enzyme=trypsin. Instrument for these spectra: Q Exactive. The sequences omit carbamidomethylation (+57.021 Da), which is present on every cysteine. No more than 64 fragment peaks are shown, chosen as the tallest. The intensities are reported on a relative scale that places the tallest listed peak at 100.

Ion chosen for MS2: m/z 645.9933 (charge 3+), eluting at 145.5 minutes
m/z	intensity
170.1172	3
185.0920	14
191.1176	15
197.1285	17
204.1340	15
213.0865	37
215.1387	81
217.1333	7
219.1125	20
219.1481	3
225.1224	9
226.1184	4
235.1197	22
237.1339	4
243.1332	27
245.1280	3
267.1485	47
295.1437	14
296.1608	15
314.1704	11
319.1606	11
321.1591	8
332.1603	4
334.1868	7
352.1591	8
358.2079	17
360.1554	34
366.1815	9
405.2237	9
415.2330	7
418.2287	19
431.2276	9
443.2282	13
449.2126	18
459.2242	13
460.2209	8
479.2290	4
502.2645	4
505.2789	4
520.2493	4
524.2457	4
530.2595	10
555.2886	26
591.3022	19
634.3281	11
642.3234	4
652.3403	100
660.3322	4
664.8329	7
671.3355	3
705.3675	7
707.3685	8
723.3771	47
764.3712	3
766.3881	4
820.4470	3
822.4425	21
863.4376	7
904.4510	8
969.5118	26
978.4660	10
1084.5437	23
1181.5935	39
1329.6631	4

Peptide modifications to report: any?
No reportable modification.

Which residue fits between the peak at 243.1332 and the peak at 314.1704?
Gap: 71.0372 | Match: alanine (A) | Residue mass: 71.0371

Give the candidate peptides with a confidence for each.
* ELAFFFPDFVAPHVDGK (near certain, 99%)

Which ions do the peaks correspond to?
204.1340 (y2), 319.1606 (y3), 418.2287 (y4), 555.2886 (y5), 652.3403 (y6), 723.3771 (y7), 822.4425 (y8), 969.5118 (y9), 1084.5437 (y10), 1181.5935 (y11), 591.3022 (y11^2), 664.8329 (y12^2), 243.1332 (b2), 314.1704 (b3), 634.3281 (y6-H2O), 705.3675 (y7-H2O), 225.1224 (b2-H2O), 296.1608 (b3-H2O), 443.2282 (b4-H2O), 215.1387 (a2), 185.0920 (internal PD-CO), 191.1176 (internal AF-CO), 213.0865 (internal PD), 217.1333 (internal FP-CO), 219.1125 (internal AF), 235.1197 (internal PH), 237.1339 (internal HV), 245.1280 (internal FP), 267.1485 (internal FF-CO), 295.1437 (internal FF), 334.1868 (internal PHV), 352.1591 (internal HVD), 360.1554 (internal FPD), 366.1815 (internal AFF), 405.2237 (internal VAPH), 415.2330 (internal FVAP), 449.2126 (internal PHVD), 459.2242 (internal PDFV), 530.2595 (internal PDFVA)

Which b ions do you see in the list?
b2 and b3.

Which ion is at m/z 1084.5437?
m/z 1084.5437 = y10; the last 10 residues (DFVAPHVDGK), charge 1+.

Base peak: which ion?
The signal at m/z 652.3403 corresponds to y6, namely the last 6 residues (PHVDGK), charge 1+.